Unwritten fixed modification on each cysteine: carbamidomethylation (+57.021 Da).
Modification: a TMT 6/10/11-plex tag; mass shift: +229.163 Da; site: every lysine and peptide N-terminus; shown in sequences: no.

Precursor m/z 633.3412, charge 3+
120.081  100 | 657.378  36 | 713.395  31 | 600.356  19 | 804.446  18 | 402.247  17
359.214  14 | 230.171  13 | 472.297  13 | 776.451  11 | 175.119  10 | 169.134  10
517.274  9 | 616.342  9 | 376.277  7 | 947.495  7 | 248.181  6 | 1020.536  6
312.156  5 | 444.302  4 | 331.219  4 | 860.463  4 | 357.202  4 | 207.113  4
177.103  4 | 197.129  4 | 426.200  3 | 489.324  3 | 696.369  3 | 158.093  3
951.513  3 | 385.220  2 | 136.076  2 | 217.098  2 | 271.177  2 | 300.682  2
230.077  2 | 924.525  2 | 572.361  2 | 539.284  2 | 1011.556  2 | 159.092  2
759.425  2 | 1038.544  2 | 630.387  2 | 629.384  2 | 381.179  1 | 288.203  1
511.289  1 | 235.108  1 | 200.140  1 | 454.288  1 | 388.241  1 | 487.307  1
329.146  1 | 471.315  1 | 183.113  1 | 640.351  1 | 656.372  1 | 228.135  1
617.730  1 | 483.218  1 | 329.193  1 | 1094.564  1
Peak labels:
175.119,y_1 +R
288.203,y_2 +L
402.247,y_3 +N
517.274,y_4 +D
616.342,y_5 +V
713.395,y_6 +P
357.202,y_6^2+
860.463,y_7 +F
947.495,y_8 +S
1094.564,y_9 +F
359.214,b_1 +E
472.297,b_2 +I
600.356,b_3 +Q
657.378,b_4 +G
804.446,b_5 +F
951.513,b_6 +F
1038.544,b_7 +S
158.093,y_1-NH3
271.177,y_2-NH3
385.220,y_3-NH3
696.369,y_6-NH3
454.288,b_2-H2O
640.351,b_4-NH3
1020.536,b_7-H2O
331.219,a_1
444.302,a_2
572.361,a_3
629.384,a_4
776.451,a_5
169.134,PV-CO internal
197.129,PV internal
200.140,NL-CO internal
207.113,FS-CO internal
217.098,FS-H2O internal
228.135,NL internal
230.077,DN internal
235.108,FS internal
312.156,PVD internal
329.146,VDN internal
426.200,PVDN internal
539.284,PVDNL internal
120.081,imm F
230.171,tag ion
Suggested sequence: EIQGFFSFPVDNLR
Confidence: 0.99
Other contenders: none close
Mods: only the fixed ones
Formula: C86[13C]4H133N20[15N]O24
Protein match: Phosphoribosyl pyrophosphate synthase-associated protein 1 (Prpsap1, Q9D0M1)
Protein positions: 139-152
Taxon: Mus musculus
Observed mass: 1897.002 Da
Order not fixed by the main ion series: none

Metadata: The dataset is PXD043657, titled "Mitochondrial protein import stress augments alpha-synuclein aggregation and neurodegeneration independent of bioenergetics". The sample was sourced from Mus musculus. Proteins were proteolysed with trypsin. These spectra were measured on Orbitrap Fusion Lumos.